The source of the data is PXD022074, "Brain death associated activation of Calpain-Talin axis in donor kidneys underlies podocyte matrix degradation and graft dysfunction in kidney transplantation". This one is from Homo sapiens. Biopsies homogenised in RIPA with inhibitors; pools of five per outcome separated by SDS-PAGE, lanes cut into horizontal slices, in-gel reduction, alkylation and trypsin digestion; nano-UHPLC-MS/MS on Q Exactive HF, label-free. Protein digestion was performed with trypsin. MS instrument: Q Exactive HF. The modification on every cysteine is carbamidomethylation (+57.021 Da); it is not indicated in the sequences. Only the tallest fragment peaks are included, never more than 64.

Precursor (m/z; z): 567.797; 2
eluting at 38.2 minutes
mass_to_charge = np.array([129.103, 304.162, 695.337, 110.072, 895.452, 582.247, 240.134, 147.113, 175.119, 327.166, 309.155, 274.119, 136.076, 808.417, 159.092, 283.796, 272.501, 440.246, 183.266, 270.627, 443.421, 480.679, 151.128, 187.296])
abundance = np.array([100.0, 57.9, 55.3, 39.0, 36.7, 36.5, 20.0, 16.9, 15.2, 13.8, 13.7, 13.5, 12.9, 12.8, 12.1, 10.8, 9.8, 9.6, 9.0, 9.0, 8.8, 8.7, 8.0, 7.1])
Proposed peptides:
1. [-17.0265]-QKSILYDER [0.90]
Modified residues: cyclisation to pyroglutamate on the N-terminus
Chemical formula: C50H79N13O17
Monoisotopic mass: 1133.5717 Da
Intensity explained: 53%
Bond coverage: 6 of 8
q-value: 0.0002
Source protein: Proteasome subunit alpha type-2 (PSMA2, P25787)
Residues: 52-60
Protein's organism: Homo sapiens
Neutral mass: 1133.579 Da
Explained peaks: 304.162 = y2+, 695.337 = y5+, 895.452 = y7+, 582.247 = y4+, 240.134 = b2+, 175.119 = y1+, 327.166 = b3+, 309.155 = b3-H2O+, 136.076 = immonium Y, 808.417 = y6+, 440.246 = b4+